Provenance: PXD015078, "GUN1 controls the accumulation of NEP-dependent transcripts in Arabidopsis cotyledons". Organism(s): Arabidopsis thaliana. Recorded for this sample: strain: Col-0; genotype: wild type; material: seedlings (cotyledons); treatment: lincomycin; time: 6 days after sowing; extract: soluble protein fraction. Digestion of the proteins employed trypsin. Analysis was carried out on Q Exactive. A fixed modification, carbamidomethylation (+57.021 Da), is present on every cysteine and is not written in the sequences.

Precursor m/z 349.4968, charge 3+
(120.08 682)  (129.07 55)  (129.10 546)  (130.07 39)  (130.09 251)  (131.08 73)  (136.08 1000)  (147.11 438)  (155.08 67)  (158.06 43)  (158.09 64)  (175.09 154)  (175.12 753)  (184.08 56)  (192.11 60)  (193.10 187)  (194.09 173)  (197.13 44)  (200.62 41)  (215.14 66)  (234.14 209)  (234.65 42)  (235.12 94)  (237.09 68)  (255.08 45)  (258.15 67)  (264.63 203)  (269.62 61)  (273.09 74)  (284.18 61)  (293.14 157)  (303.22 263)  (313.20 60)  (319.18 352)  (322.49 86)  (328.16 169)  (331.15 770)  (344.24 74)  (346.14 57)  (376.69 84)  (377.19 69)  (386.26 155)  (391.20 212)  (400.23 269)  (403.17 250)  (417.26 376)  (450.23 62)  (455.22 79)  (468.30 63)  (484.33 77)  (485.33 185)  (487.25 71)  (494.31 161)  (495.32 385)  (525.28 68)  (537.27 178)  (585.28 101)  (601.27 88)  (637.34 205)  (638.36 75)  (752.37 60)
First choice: M[+15.9949]FDGYNKR
Conf.: 0.98
Other possibilities: nothing close
Modifications: oxidation on M1; Chemical formula: C45H67N13O14S; Calculated mass: 1045.4651 Da; Matched intensity: 42%; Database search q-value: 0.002; Precursor neutral mass: 1045.469 Da; Residues whose order the peaks leave open: M1-F2, G4-Y5
Fragment matches: 120.08 [imm. F], 136.08 [imm. Y], 158.09 [y1-17], 175.12 [y1], 200.62 [y3-17(2+)], 303.22 [y2], 319.18 [y5(2+)], 328.16 [parent-64(3+)], 346.14 [b3-64], 376.69 [y6(2+)], 400.23 [y3-17], 403.17 [b4-64], 417.26 [y3], 637.34 [y5], 752.37 [y6]